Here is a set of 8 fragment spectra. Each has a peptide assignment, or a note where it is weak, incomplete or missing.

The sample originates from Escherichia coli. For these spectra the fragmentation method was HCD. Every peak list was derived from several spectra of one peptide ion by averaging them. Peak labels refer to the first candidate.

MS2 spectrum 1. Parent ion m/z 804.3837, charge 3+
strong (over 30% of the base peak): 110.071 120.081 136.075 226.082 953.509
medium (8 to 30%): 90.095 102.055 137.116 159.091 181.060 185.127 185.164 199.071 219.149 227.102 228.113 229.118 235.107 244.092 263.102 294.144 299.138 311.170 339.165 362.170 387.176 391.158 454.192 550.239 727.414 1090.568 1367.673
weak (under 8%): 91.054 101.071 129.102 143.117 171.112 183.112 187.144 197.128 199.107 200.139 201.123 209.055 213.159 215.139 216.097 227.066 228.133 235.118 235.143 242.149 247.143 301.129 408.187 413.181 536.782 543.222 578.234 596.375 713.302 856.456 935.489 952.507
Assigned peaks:
m/z 185.127: y1+ +R[Label:13C(6)15N(4)]
m/z 596.375: y5+
m/z 727.414: y6+ +M
m/z 856.456: y7+ +E
m/z 953.509: y8+ +P
m/z 1090.568: y9+ +H
m/z 1367.673: y12+ +GGY
m/z 244.092: b2+ +EN
m/z 536.782: y9-H2O++
m/z 226.082: b2-H2O+
m/z 227.066: b2-NH3+
m/z 339.165: b3-H2O+
m/z 454.192: b4-H2O+
m/z 102.055: a1+
m/z 216.097: a2+
m/z 199.107: int. PE-CO
m/z 200.139: int. NI-CO
m/z 201.123: int. ID-CO
m/z 219.149: int. FV-CO
m/z 227.102: int. PE
m/z 228.133: int. NI
m/z 229.118: int. ID
m/z 235.107: int. DF-CO
m/z 235.118: int. HP
m/z 242.149: int. QI
m/z 247.143: int. FV
m/z 263.102: int. DF
m/z 301.129: int. YH
m/z 362.170: int. DFV
m/z 543.222: int. PEMGQ
m/z 101.071: Imm-Q
m/z 110.071: Imm-H
m/z 120.081: Imm-F
m/z 136.075: Imm-Y
Peptide call: ENIDFVYYGGYHPEMGQILR[Label:13C(6)15N(4)]
Confidence: probable, 90%
PTMs: a heavy SILAC label on R20
Intensity explained: 71%
Taxon: Escherichia coli

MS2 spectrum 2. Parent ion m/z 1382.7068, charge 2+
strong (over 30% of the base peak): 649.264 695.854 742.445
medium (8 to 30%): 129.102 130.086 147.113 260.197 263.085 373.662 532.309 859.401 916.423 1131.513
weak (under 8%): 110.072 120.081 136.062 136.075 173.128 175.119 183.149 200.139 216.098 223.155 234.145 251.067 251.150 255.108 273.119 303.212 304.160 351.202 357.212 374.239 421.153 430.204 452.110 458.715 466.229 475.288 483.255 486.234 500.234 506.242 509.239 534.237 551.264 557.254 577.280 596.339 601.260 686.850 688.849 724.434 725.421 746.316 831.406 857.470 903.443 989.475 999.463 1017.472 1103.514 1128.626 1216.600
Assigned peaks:
m/z 147.113: y1+ +K
m/z 260.197: y2+ +I
m/z 374.239: y3+ +N
m/z 475.288: y4+ +T
m/z 532.309: y5+ +G
m/z 742.445: y7+ +PL
m/z 857.470: y8+ +D
m/z 1128.626: y11+ +GTL
m/z 989.475: b9+
m/z 129.102: y1-H2O+
m/z 130.086: y1-NH3+
m/z 357.212: y3-NH3+
m/z 724.434: y7-H2O+
m/z 725.421: y7-NH3+
m/z 255.108: int. GTN-H2O
m/z 273.119: int. GTN
m/z 483.255: int. PLGTN
m/z 596.339: int. PLGTNI
Peptide call: PAVVES[Phospho]VARGTSVRM[Oxidation]GTLDPLGTNIK
Confidence: uncertain, 55%
Close rivals: PAVVESVARGTS[Phospho]VRM[Oxidation]GTLDPLGTNIK - outside chance, 15%; PAVVESVARGT[Phospho]SVRM[Oxidation]GTLDPLGTNIK - outside chance, 15%
Localization is not certain.
Taxon: Escherichia coli

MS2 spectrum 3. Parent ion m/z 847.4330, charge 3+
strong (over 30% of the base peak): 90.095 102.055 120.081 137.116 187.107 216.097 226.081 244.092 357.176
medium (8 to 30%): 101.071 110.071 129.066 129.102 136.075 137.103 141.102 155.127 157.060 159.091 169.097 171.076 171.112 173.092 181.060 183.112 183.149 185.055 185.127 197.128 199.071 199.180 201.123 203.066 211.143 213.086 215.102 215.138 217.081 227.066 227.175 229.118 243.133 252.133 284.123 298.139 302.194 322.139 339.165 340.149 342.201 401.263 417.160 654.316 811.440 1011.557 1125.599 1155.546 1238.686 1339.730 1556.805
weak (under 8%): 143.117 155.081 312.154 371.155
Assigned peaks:
m/z 155.127: y1+ +K[Label:13C(6)15N(2)]
m/z 302.194: y2+ +F
m/z 401.263: y3+ +V
m/z 811.440: y6+ +R[Label:13C(6)15N(4)]ED
m/z 1011.557: y8+ +SI
m/z 1125.599: y9+ +N
m/z 1238.686: y10+ +I
m/z 1339.730: y11+ +T
m/z 244.092: b2+ +NE
m/z 357.176: b3+ +L
m/z 137.116: y1-H2O+
m/z 226.081: b2-H2O+
m/z 227.066: b2-NH3+
m/z 339.165: b3-H2O+
m/z 340.149: b3-NH3+
m/z 216.097: a2+
m/z 342.201: int. LLD
m/z 417.160: int. DVSD
m/z 102.055: Imm-E
m/z 120.081: Imm-F
Peptide call: NELLDVSDVSETINSIR[Label:13C(6)15N(4)]EDVFK[Label:13C(6)15N(2)]
Confidence: probable, 90%
PTMs: a heavy SILAC label on R17 and a heavy SILAC label on K22
Intensity explained: 47%
Taxon: Escherichia coli

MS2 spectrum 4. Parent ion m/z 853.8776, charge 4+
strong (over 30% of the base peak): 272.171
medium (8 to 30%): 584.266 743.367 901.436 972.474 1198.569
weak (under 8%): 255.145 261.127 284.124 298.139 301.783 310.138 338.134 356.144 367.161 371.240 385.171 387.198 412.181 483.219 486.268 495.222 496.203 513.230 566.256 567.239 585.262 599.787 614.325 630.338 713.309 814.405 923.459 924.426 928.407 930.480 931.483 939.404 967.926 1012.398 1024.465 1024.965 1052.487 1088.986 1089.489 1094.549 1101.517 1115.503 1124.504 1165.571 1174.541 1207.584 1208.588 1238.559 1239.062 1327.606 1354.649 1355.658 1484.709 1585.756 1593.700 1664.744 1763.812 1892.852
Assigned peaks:
m/z 272.171: y2+ +PR
m/z 387.198: y3+ +D
m/z 486.268: y4+ +V
m/z 614.325: y5+ +Q
m/z 743.367: y6+ +E
m/z 814.405: y7+ +A
m/z 901.436: y8+ +S
m/z 972.474: y9+ +A
m/z 483.219: b5+
m/z 255.145: y2-NH3+
m/z 584.266: y11-NH3++
m/z 284.124: int. PDA
m/z 298.139: int. APE
m/z 338.134: int. PEE-H2O
m/z 356.144: int. PEE
Peptide call: GQAPEEIIMDQH[Phospho]EEIEAVEPDASAEQVDPR
Confidence: probable, 90%
PTMs: phosphorylation on H12
Intensity explained: 52%

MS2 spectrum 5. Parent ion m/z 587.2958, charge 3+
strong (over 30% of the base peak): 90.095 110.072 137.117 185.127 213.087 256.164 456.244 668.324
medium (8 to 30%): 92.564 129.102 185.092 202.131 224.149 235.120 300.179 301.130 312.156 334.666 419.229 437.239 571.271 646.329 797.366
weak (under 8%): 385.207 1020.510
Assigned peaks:
m/z 185.127: y1+ +R[Label:13C(6)15N(4)]
m/z 256.164: y2+ +A
m/z 385.207: y3+ +E
m/z 456.244: y4+ +A
m/z 571.271: y5+ +D
m/z 668.324: y6+ +P
m/z 334.666: y6++
m/z 797.366: y7+ +E
m/z 300.179: b2+ +K[Label:13C(6)15N(2)]Y
m/z 437.239: b3+ +H
m/z 419.229: b3-H2O+
m/z 185.092: int. PD-CO
m/z 213.087: int. PD
m/z 235.120: int. HP
m/z 301.130: int. YH
m/z 312.156: int. PDV
m/z 110.072: Imm-H
Peptide call: K[Label:13C(6)15N(2)]YHPDVSKEPDAEAR[Label:13C(6)15N(4)]
Confidence: secure, 99%
PTMs: a heavy SILAC label on K1 and a heavy SILAC label on R15
Intensity explained: 65%
Taxon: Escherichia coli

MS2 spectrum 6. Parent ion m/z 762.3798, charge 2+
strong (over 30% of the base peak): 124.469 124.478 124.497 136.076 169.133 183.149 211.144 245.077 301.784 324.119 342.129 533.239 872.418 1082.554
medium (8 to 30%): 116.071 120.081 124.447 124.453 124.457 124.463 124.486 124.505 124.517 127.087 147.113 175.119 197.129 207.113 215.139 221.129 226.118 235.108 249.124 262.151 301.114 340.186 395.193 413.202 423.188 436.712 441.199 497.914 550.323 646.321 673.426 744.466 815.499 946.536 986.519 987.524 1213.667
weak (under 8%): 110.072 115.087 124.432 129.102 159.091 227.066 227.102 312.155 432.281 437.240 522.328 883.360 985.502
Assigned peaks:
m/z 147.113: y1+ +K
m/z 432.281: y4+ +TAL
m/z 673.426: y7+ +GAL
m/z 744.466: y8+ +A
m/z 815.499: y9+ +A
m/z 946.536: y10+ +M
m/z 235.108: b2+ +AY
m/z 129.102: y1-H2O+
m/z 207.113: a2+
m/z 136.076: Imm-Y
Peptide call: AYNDNMAAGALTALK
Confidence: probable, 90%
PTMs: none
Intensity explained: 13%
Taxon: Escherichia coli

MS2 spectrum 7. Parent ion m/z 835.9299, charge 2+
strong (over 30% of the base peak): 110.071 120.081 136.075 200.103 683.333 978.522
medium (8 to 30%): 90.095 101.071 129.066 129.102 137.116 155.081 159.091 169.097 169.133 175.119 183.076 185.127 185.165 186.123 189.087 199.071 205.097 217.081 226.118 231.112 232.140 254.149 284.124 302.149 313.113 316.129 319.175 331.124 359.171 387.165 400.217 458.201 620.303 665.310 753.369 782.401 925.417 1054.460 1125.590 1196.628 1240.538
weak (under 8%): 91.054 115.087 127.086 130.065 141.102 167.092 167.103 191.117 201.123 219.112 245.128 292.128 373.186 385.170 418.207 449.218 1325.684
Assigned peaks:
m/z 185.127: y1+ +R[Label:13C(6)15N(4)]
m/z 400.217: y4+ +TGG
m/z 683.333: y7+ +PGE
m/z 782.401: y8+ +V
m/z 978.522: y10+ +PV
m/z 1125.590: y11+ +F
m/z 1196.628: y12+ +A
m/z 200.103: b2+ +AQ
m/z 183.076: b2-NH3+
m/z 387.165: b4-NH3+
m/z 458.201: b5-NH3+
m/z 319.175: a3+
m/z 254.149: int. VPG
m/z 284.124: int. PGE
m/z 385.170: int. PGET
m/z 101.071: Imm-Q
m/z 120.081: Imm-F
Peptide call: AQFGAAFPVVPGETGGR[Label:13C(6)15N(4)]
Confidence: secure, 99%
PTMs: a heavy SILAC label on R17
Intensity explained: 42%
Taxon: Escherichia coli

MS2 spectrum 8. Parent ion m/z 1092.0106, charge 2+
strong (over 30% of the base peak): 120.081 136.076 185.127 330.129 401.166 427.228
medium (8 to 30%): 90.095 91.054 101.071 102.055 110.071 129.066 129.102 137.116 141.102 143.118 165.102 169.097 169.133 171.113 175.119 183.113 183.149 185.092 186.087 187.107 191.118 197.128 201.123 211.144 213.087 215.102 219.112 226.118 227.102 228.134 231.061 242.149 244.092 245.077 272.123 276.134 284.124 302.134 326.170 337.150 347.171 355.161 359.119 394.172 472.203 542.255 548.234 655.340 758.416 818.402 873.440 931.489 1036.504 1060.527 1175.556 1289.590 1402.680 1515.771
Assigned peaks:
m/z 818.402: y14++
m/z 231.061: b2+ +DD
m/z 330.129: b3+ +V
m/z 401.166: b4+ +A
m/z 548.234: b5+ +F
m/z 302.134: a3+
m/z 347.171: int. AFQ
m/z 101.071: Imm-Q
m/z 102.055: Imm-E
m/z 120.081: Imm-F
m/z 136.076: Imm-Y
Peptide call: DDVAFQIIN[Deamidated]DELYLDGNAR[Deamidated]
Confidence: outside chance, 15%
Close rivals: DDVAFQ[Deamidated]IIN[Deamidated]DELYLDGNAR - outside chance, 15%; DDVAFQIINDELYLDGN[Deamidated]AR[Deamidated] - outside chance, 10%; DDVAFQ[Deamidated]IINDELYLDGNAR[Deamidated] - outside chance, 5%
Localization is not certain.